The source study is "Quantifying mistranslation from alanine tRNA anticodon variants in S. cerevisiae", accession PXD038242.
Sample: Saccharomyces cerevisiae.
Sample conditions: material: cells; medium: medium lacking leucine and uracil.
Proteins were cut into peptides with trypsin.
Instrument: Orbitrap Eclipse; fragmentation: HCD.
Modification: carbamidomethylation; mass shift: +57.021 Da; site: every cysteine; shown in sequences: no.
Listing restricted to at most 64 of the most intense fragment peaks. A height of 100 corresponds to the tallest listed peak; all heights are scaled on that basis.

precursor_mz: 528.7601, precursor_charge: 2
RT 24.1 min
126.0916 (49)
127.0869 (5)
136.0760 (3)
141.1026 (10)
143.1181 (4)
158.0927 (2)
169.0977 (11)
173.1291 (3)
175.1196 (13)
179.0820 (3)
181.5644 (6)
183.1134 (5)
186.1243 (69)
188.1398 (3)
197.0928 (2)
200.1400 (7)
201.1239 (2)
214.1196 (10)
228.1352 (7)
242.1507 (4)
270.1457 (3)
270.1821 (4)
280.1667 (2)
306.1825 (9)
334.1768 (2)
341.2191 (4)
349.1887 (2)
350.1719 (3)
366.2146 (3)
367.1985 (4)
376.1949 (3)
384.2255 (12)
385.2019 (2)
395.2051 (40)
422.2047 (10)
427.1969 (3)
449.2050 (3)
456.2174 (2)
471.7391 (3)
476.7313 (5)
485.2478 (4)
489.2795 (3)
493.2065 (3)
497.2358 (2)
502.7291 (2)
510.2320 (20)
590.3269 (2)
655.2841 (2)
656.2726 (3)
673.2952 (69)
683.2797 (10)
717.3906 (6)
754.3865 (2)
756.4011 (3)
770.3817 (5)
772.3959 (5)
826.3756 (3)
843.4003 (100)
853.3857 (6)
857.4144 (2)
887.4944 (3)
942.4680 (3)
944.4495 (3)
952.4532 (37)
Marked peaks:
| m/z | ion |
|---|---|
| 175.12 | y(1) +R |
| 395.21 | y(3) +GY |
| 510.23 | y(4) +D |
| 673.30 | y(5) +Y |
| 843.40 | y(6) +K(+42.01) |
| 422.20 | y(6)++ |
| 942.47 | y(7) +V |
| 471.74 | y(7)++ |
| 214.12 | b(2) +NV |
| 384.23 | b(3) +K(+42.01) |
| 158.09 | y(1)-NH3 |
| 493.21 | y(4)-NH3 |
| 655.28 | y(5)-H2O |
| 656.27 | y(5)-NH3 |
| 826.38 | y(6)-NH3 |
| 197.09 | b(2)-NH3 |
| 366.21 | b(3)-H2O |
| 367.20 | b(3)-NH3 |
| 186.12 | a(2) |
| 270.18 | VK(+42.01) internal |
| 306.18 | K(+42.01)Y-CO internal |
| 334.18 | K(+42.01)Y internal |
| 449.21 | K(+42.01)YD internal |
| 126.09 | immonium K(ac)-NH3 |
| 136.08 | immonium Y |
| 143.12 | immonium K(ac) |
Proposed sequence: NVK(+42.01)YDGYR
Conf.: 0.99
Calculated mass: 1055.5036 Da | Bonds covered: 6 of 7 | Source protein: Serine/threonine-protein kinase RIO2 (RIO2, P40160) | Protein positions: 67-74 | Taxon: Saccharomyces cerevisiae | Neutral mass: 1055.506 Da | Order not shown by the fragments: G6-Y7